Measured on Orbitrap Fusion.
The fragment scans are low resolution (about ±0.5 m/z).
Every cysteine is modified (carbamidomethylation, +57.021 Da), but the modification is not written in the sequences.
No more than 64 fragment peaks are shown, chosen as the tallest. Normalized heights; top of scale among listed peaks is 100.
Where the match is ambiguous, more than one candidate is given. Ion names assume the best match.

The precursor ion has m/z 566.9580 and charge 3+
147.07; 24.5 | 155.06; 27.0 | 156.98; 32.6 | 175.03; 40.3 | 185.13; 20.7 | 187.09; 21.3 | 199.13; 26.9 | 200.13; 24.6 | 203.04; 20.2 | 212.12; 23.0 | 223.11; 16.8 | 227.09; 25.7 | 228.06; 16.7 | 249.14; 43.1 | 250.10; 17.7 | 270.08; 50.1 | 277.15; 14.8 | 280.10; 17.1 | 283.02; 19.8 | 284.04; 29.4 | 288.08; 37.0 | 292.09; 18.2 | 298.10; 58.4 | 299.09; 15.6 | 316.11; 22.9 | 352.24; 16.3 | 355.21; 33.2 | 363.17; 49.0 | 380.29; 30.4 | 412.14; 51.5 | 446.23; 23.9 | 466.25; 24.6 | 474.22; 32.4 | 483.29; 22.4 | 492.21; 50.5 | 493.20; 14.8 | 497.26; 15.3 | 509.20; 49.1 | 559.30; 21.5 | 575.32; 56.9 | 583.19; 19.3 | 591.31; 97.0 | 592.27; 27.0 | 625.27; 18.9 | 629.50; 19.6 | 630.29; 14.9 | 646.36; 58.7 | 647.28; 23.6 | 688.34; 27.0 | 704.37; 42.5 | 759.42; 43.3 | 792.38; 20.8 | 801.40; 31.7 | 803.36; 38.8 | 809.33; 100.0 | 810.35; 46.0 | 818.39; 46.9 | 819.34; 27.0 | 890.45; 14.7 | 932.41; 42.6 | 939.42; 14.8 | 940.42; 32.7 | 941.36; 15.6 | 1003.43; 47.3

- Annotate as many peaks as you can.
  155.06: y1
355.21: y3
483.29: y4
646.36: y5
759.42: y6
890.45: y7
446.23: y7^2
509.20: b4
809.33: b7
940.42: b8
466.25: y4-NH3
363.17: b3-NH3
492.21: b4-NH3
352.24: a3
380.29: b3 or y6^2
493.20: b4-NH3 iso1
647.28: y5 iso1
810.35: b7 iso1
941.36: b8 iso1

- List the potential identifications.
  * R(+10.01)NVEGQDMLYQSLK(+8.01) (confidence 99%)

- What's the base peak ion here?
  The m/z 809.33 peak is b7, meaning the first 7 residues (RNVEGQD), charge 1+.